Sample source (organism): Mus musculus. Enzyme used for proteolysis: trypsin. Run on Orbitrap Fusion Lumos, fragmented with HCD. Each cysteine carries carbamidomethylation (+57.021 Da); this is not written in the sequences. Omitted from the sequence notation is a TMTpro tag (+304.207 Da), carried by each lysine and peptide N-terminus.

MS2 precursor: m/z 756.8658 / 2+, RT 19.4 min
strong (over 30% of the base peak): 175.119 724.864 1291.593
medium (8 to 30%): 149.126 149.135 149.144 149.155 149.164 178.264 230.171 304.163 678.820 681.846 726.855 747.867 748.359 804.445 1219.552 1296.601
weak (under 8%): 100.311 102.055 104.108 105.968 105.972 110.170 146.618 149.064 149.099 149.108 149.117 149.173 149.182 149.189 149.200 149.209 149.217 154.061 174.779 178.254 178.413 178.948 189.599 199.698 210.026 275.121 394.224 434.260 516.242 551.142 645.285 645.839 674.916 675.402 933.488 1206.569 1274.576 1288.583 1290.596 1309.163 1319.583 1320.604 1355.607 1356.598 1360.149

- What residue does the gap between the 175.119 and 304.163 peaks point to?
  Gap of 129.044 observed, consistent with residue mass 129.043 for glutamate (E).

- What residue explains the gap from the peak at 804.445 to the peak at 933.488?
  Difference 129.043, in line with glutamate (E) (residue mass 129.043).

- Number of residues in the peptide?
  The peptide is 9 residues long.

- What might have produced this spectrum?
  {"EQLEEM(+15.99)EER": "99%"}

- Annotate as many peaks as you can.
  y1: 175.119
y2: 304.163
b1: 434.260
b3: 675.402
b4: 804.445
b5: 933.488
y4-64: 516.242
y5-64: 645.285
b8-18: 1320.604
p-64^2: 724.864
p-17^2: 748.359
imm(E): 102.055